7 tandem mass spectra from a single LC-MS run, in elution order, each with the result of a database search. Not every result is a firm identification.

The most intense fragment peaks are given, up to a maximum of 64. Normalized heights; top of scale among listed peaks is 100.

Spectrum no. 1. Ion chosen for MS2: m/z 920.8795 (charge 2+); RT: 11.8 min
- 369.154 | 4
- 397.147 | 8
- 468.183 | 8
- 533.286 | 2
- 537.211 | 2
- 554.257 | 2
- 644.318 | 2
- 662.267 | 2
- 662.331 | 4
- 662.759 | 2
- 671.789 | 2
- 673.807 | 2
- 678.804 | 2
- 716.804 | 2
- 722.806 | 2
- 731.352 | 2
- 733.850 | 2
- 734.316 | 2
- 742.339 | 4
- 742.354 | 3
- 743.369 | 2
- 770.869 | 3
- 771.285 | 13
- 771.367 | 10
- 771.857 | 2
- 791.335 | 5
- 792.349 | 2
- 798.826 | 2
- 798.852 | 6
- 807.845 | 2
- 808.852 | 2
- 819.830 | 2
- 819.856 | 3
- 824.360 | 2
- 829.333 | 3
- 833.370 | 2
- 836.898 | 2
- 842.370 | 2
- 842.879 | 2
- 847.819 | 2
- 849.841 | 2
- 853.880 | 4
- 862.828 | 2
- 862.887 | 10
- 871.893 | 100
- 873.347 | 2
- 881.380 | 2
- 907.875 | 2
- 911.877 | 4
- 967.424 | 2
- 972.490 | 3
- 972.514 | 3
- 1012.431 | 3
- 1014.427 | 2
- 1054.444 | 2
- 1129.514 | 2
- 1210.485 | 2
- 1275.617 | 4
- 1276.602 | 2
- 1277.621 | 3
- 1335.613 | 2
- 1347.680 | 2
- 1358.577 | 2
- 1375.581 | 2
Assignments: 533.286 (y4) | 662.331 (y5) | 829.333 (y6) | 722.806 (y12++) | 791.335 (y13++) | 819.856 (y14++) | 397.147 (b4) | 468.183 (b5) | 771.285 (b8) | 1012.431 (b10) | 847.819 (b15++) | 644.318 (y5-H2O) | 731.352 (y6-H3PO4) | 972.490 (y8-H3PO4) | 1275.617 (y11-H3PO4) | 742.354 (y13-H3PO4++) | 770.869 (y14-H3PO4++) | 537.211 (b6-H2O) | 1210.485 (b12-H3PO4) | 734.316 (b14-H3PO4++) | 798.852 (b15-H3PO4++) | 871.893 (parent-H3PO4++) | 911.877 (parent-H2O++)
Peptide call: SN(+0.98)GHASTDQLS(+79.97)EEKEK (0.90)

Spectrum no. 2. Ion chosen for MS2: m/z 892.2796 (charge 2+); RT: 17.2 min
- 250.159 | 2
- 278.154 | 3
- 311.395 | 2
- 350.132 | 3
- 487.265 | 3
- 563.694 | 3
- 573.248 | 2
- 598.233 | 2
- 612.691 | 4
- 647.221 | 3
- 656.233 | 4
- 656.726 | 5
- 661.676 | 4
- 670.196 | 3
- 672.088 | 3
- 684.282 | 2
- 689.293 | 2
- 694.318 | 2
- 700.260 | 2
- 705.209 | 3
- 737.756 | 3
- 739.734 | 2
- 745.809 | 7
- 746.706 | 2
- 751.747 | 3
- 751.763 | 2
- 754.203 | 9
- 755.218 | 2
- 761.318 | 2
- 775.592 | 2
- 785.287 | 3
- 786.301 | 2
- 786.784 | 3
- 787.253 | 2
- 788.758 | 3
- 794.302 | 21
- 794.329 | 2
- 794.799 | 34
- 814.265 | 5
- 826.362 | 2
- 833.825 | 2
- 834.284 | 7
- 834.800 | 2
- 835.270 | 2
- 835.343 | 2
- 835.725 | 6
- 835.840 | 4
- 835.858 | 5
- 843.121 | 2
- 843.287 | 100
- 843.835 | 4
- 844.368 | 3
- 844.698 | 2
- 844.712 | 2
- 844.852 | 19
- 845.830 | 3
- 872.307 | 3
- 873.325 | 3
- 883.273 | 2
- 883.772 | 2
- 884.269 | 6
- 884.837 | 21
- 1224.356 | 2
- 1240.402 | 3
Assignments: 700.260 (y5) | 872.307 (y7) | 754.203 (y12++) | 835.725 (y13++) | 487.265 (y4-H3PO4) | 705.209 (y12-H3PO4++) | 814.265 (b7-H3PO4) | 843.287 (parent-H3PO4++) | 883.273 (parent-H2O++) | 883.772 (parent-NH3++) | 350.132 (int(YAD))
Peptide call: LYADS(+79.97)DS(+79.97)GDDS(+79.97)DKR (0.50)

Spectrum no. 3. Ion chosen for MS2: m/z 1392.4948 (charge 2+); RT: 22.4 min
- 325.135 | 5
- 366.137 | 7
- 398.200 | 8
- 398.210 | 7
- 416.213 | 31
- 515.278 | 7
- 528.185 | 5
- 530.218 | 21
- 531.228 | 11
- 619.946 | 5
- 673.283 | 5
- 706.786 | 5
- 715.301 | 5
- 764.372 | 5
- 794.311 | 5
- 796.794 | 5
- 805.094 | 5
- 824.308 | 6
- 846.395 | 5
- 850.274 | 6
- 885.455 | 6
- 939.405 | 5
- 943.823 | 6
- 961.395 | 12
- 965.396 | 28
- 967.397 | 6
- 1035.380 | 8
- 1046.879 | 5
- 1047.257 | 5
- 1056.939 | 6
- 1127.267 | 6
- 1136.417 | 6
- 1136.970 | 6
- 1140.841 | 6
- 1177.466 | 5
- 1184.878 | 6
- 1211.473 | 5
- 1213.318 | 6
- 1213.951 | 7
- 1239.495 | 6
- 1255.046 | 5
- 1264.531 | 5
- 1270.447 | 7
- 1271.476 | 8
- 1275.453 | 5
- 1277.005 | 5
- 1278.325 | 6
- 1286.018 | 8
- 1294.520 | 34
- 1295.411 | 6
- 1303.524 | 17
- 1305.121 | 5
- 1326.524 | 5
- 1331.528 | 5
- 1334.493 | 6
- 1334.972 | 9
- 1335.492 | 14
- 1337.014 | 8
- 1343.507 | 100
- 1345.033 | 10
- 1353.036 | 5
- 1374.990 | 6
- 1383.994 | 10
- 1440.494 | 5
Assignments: 416.213 (y4) | 515.278 (y5) | 965.396 (y9) | 1275.453 (y11) | 530.218 (b4) | 398.200 (y4-H2O) | 1177.466 (y11-H3PO4) | 1136.417 (y20-H3PO4++) | 1270.447 (b22-H3PO4++) | 1343.507 (parent-H3PO4++) | 1383.994 (parent-NH3++)
Peptide call: REEDEPEERS(+79.97)GDET(+79.97)PGS(+79.97)EVPGDK (0.75)

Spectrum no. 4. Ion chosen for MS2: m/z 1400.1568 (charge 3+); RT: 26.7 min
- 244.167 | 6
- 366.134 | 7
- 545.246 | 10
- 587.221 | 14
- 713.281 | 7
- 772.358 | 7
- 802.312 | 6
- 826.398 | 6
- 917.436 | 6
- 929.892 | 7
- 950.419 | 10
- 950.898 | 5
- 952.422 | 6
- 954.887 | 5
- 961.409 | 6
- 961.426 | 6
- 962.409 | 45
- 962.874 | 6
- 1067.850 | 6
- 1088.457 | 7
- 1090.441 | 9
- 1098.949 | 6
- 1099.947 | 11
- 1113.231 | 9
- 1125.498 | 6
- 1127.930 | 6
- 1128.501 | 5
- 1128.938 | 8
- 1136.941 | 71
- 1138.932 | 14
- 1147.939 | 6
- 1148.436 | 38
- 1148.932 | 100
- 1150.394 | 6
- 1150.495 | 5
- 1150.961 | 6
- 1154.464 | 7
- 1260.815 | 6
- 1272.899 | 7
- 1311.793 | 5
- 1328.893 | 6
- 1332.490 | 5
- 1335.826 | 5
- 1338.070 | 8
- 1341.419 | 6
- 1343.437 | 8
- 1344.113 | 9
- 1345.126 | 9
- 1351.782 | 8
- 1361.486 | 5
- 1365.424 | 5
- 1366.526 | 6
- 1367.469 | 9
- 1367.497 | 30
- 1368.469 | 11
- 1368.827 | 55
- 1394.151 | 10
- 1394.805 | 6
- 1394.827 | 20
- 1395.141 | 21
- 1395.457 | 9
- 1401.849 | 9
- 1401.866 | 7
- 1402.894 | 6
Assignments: no ion series assigned
Peptide call: not identified

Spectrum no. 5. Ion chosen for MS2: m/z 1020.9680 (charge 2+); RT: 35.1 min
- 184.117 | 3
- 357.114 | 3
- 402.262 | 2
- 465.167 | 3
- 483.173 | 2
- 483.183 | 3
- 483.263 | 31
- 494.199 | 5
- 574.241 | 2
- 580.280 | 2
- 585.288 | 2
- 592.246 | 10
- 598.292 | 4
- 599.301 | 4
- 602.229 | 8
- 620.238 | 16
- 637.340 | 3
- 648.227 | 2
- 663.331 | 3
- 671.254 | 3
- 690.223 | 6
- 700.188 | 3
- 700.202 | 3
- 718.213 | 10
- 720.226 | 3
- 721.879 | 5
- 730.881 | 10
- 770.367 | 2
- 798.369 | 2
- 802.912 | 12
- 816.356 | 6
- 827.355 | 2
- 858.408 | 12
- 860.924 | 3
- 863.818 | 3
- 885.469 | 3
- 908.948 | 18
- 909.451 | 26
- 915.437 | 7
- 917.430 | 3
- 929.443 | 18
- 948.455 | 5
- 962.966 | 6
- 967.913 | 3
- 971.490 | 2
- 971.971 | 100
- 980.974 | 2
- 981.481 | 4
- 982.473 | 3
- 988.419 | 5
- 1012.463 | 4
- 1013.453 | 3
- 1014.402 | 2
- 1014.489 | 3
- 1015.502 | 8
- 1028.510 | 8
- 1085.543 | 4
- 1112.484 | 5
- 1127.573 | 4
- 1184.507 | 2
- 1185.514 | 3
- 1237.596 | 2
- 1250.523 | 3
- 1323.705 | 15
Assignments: 483.263 (y5) | 598.292 (y6) | 858.408 (y8) | 929.443 (y9) | 1028.510 (y10) | 1127.573 (y11) | 1323.705 (y13) | 730.881 (y14++) | 802.912 (y16++) | 908.948 (y18++) | 718.213 (b7) | 1112.484 (b11) | 483.183 (b6-H3PO4) | 620.238 (b7-H3PO4) | 700.202 (b7-H2O) | 816.356 (b9-H3PO4) | 915.437 (b10-H3PO4) | 1014.489 (b11-H3PO4) | 1085.543 (b12-H3PO4) | 690.223 (a7) | 971.971 (parent-H3PO4++) | 1012.463 (parent-NH3++) | 494.199 (int(PDGSH)) | 909.451 (y18++ M+1)
Peptide call: GS(+79.97)PDGSHPVVVAPYN(+0.98)GGPPR (0.90)

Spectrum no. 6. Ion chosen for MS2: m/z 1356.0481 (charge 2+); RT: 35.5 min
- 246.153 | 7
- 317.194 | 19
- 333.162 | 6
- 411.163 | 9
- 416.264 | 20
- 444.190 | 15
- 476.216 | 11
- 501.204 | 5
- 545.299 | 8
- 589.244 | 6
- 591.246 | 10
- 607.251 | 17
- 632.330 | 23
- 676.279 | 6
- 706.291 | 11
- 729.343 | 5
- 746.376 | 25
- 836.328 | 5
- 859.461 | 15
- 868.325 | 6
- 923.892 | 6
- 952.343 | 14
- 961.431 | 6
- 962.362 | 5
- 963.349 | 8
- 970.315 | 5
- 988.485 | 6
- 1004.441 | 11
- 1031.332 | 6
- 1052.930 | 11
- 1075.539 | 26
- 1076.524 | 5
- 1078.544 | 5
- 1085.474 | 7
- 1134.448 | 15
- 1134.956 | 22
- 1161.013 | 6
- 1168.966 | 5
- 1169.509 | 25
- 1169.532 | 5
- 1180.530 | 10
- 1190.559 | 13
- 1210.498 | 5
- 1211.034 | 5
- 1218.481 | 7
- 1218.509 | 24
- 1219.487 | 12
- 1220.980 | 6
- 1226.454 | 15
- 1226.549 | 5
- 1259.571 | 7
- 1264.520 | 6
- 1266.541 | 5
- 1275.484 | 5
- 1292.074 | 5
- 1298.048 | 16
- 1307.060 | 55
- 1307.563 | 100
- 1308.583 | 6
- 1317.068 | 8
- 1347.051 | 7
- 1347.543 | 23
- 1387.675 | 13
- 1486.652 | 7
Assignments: 246.153 (y2) | 317.194 (y3) | 416.264 (y4) | 545.299 (y5) | 632.330 (y6) | 746.376 (y7) | 859.461 (y8) | 1075.539 (y10) | 1190.559 (y11) | 1052.930 (y19++) | 1134.448 (y20++) | 1218.509 (y22++) | 444.190 (b5) | 607.251 (b6) | 729.343 (y7-NH3) | 1259.571 (y12-H2O) | 1387.675 (y13-H2O) | 1085.474 (y20-H3PO4++) | 1169.509 (y22-H3PO4++) | 589.244 (b6-H2O) | 676.279 (b7-H3PO4) | 962.362 (b10-H3PO4) | 1307.060 (parent-H3PO4++) | 1347.051 (parent-H2O++) | 1347.543 (parent-NH3++) | 1134.956 (y20++ M+1) | 1307.563 (parent-H3PO4++ M+1)
Peptide call: GSMPAYS(+79.97)GNN(+0.98)MDKSDSELNSEVAAR (0.55); else GSMPAYS(+79.97)GN(+0.98)NMDKSDSELNSEVAAR (0.25); else GSMPAYSGNNMDKS(+79.97)DSELNSEVAAR via the M+1 peak (0.10)

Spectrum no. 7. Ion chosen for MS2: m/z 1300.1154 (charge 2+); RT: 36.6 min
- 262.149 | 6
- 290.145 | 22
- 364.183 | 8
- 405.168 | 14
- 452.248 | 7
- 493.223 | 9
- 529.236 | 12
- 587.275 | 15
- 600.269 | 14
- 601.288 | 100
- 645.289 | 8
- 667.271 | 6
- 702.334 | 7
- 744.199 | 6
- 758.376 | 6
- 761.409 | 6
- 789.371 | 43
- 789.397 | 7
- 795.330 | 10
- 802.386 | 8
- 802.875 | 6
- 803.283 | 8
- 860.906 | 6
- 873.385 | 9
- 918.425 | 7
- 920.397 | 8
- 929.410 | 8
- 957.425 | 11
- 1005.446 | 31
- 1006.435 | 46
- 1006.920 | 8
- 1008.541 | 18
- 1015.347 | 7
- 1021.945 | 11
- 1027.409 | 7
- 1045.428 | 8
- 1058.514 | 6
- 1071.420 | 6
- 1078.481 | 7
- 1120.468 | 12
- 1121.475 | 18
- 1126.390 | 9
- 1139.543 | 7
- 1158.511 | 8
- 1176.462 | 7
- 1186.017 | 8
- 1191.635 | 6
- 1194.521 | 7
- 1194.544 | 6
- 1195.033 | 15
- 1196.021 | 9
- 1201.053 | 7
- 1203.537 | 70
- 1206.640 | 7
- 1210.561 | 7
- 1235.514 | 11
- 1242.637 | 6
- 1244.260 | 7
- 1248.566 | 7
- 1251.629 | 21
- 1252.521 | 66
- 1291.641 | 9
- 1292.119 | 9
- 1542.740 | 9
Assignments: 529.236 (y5) | 600.269 (y6) | 1008.541 (y10) | 1206.640 (y12) | 645.289 (b6) | 758.376 (b7) | 873.385 (b8) | 1058.514 (b10) | 1139.543 (b22-NH3++)
Peptide call: STAQQELDGKPAS(+79.97)PTPVIVASHTAN (0.65); else S(+79.97)TAQQELDGKPASPTPVIVASHTAN (0.05)

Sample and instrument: The sample under study is from Homo sapiens. Tissue ground in liquid nitrogen, Triton X-100 lysis, TCA precipitation, trypsin digestion; IMAC phosphopeptide enrichment for phosphoproteome; nanoElute nanoLC on 25 cm C18 column, timsTOF Pro in PASEF mode. The digestion used trypsin.